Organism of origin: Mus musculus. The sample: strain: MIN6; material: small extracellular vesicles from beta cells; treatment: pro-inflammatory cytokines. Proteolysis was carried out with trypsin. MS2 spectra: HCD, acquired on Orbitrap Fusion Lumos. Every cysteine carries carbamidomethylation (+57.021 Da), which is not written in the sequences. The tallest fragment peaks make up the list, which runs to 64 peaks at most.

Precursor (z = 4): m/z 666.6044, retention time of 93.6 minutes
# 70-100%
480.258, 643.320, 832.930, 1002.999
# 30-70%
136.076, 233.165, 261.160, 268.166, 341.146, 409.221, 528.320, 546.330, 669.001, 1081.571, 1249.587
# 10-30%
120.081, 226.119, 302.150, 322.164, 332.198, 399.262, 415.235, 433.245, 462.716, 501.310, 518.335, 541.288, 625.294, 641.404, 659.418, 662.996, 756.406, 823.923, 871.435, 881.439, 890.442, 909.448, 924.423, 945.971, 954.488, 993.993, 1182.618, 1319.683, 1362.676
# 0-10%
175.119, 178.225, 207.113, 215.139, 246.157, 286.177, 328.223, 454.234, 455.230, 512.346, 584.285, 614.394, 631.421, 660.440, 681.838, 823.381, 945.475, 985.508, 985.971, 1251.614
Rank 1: LFATLLPQDPTFHTPLDLYAYAR
Estimated confidence: confident
Mods: none
Chemical formula: C127H187N29O34
Theoretical neutral mass: 2662.3795 Da
Mass error: +3.4 ppm
Share of listed intensity explained: 81%
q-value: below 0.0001
Organism: Mus musculus
Neutral mass: 2662.388 Da
Assigned peaks: 120.08 [F immonium], 136.08 [Y immonium], 175.12 [y1], 215.14 [TL internal], 226.12 [PQ internal], 233.17 [a2], 246.16 [y2], 261.16 [b2], 268.17 [ATL-H2O internal], 286.18 [ATL internal], 322.16 [y5(2+)], 328.22 [TLL internal], 332.20 [b3], 341.15 [PQD internal], 399.26 [ATLL internal], 409.22 [y3], 415.24 [b4-H2O], 433.25 [b4], 454.23 [LPQD internal], 480.26 [y4], 518.34 [a5], 528.32 [b5-H2O], 541.29 [y9(2+)], 546.33 [b5], 584.29 [PTFHT internal], 631.42 [a6], 641.40 [b6-H2O], 643.32 [y5], 659.42 [b6], 669.00 [y17(3+)], 756.41 [y6], 823.92 [y14-H2O(2+)], 832.93 [y14(2+)], 871.44 [y7], 881.44 [y15-H2O(2+)], 890.44 [y15(2+)], 993.99 [y17-H2O(2+)], 1003.00 [y17(2+)], 1081.57 [y9], 1182.62 [y10], 1319.68 [y11]